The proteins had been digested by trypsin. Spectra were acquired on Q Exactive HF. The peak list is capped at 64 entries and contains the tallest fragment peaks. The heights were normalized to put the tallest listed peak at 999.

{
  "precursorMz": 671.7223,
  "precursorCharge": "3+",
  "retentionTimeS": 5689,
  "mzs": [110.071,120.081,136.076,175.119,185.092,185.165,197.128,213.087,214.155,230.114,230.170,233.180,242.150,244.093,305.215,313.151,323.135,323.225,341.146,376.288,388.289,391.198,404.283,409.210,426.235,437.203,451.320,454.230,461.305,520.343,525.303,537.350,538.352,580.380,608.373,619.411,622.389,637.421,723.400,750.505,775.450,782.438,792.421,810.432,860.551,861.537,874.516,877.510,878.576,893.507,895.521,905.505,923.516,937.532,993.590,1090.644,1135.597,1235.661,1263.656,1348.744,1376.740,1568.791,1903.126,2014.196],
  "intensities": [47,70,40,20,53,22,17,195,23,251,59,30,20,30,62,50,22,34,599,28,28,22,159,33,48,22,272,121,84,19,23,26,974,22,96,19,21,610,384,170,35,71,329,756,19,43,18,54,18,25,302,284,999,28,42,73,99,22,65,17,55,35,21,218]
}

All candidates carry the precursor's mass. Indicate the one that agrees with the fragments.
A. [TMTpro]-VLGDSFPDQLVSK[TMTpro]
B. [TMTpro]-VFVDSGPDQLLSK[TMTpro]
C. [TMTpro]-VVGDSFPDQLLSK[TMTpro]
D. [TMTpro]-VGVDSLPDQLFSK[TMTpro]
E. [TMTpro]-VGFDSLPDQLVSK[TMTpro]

E, which is [TMTpro]-VGFDSLPDQLVSK[TMTpro]. Matching b and y ions: 12 for A, 3 for B, 3 for C, 4 for D and 15 for E.

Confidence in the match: 99%
Fragment assignments:
451.320  y1+
538.352  y2+
637.421  y3+
750.505  y4+
993.590  y6+
1090.644  y7+
404.283  b1+
461.305  b2+
608.373  b3+
723.400  b4+
810.432  b5+
923.516  b6+
1135.597  b8+
1263.656  b9+
1376.740  b10+
520.343  y2-H2O+
619.411  y3-H2O+
860.551  y5-H2O+
861.537  y5-NH3+
792.421  b5-H2O+
905.505  b6-H2O+
376.288  a1+
580.380  a3+
782.438  a5+
895.521  a6+
1235.661  a9+
1348.744  a10+
185.092  int(PD-CO)
213.087  int(PD)
214.155  int(QL-CO)
242.150  int(QL)
244.093  int(DQ)
341.146  int(PDQ)
454.230  int(LPDQ)
120.081  F immonium
305.215  tag ion